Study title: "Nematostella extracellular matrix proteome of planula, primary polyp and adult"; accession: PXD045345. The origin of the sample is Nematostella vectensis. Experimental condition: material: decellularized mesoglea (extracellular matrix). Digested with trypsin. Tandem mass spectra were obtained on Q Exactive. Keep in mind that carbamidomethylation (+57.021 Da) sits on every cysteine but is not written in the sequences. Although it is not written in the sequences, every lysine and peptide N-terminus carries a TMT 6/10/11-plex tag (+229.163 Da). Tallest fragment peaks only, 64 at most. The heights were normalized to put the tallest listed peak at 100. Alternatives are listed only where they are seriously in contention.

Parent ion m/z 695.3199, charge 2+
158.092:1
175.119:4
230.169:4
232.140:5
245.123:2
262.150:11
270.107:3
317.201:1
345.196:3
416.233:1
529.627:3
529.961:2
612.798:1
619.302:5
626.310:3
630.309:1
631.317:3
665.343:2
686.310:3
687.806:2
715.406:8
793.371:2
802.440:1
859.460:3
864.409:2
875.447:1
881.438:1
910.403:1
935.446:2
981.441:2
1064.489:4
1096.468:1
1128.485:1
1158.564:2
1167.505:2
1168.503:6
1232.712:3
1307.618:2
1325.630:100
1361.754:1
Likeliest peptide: DAM[Oxidation]MYAAESR [uncertain, 45%] / DAMM[Oxidation]YAAESR [uncertain, 45%]
Same sequence; the site is what is uncertain.
From protein: Clathrin heavy chain (NEMVEDRAFT_v1g163153, A7RVC0)
Position in protein: 1537-1546
Species: Nematostella vectensis
Neutral mass: 1388.625 Da
Annotation under the best match:
m/z 158.092: y1-NH3
m/z 175.119: y1
m/z 230.169: intact tag
m/z 245.123: y2-NH3
m/z 262.150: y2
m/z 317.201: a1
m/z 345.196: b1
m/z 416.233: b2
m/z 630.309: b4-CH4SO
m/z 686.310: precursor-H2O++
m/z 793.371: b5-CH4SO
m/z 864.409: b6-CH4SO
m/z 910.403: b6-H2O
m/z 935.446: b7-CH4SO
m/z 981.441: b7-H2O
m/z 1064.489: b8-CH4SO
m/z 1128.485: b8